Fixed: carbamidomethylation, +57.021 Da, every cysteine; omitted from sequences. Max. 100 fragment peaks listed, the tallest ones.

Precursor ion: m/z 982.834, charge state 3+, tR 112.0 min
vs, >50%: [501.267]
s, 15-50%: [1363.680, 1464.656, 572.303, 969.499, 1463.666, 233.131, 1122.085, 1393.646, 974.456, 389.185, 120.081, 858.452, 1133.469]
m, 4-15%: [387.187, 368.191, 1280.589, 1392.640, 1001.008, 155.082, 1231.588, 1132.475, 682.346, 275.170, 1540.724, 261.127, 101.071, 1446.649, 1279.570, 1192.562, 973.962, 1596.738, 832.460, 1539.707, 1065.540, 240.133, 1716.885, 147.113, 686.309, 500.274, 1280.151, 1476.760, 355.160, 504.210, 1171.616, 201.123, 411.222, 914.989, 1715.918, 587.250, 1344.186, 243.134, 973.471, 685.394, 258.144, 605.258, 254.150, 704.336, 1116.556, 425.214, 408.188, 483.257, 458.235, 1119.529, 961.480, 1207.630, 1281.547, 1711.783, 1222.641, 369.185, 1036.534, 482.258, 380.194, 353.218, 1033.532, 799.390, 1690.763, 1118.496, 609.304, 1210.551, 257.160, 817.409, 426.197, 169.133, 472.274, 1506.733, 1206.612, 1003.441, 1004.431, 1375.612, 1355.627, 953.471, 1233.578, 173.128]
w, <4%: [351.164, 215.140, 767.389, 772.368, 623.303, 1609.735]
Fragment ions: 147.11 = y1; 411.22 = y3; 623.30 = y5; 1036.53 = y9; 1363.68 = y12; 682.35 = y12^2; 1476.76 = y13; 1715.92 = y16; 858.45 = y16^2; 914.99 = y17^2; 1001.01 = y19^2; 1065.54 = y20^2; 1122.09 = y21^2; 1171.62 = y22^2; 261.13 = b2; 389.19 = b3; 504.21 = b4; 605.26 = b5; 704.34 = b6; 817.41 = b7; 1118.50 = b10; 1231.59 = b11; 587.25 = b5-H2O; 686.31 = b6-H2O; 799.39 = b7-H2O; 233.13 = a2; 240.13 = PAA internal; 258.14 = GSL internal; 353.22 = LPAA internal; 369.19 = RPD internal; 387.19 = EGSL internal; 101.07 = imm Q
Top candidate: M[+15.9949]LQDTVLEGDLPAALPTEGSLRPDTYK, very high, 99%
Formula: C128H208N32O45S; Monoisotopic mass: 2945.4692 Da; Explained intensity: 33%; Backbone bonds with an ion: 15 of 26; Precursor neutral mass: 2945.480 Da; Order taken from the database: M1-L2, G9-D10, P12-A14, P16-E18, G19-R22, P23-D24, T25-Y26

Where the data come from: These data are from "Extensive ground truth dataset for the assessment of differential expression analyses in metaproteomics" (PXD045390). Protease: trypsin. Instrument: Orbitrap Exploris 480 (fragmentation by HCD).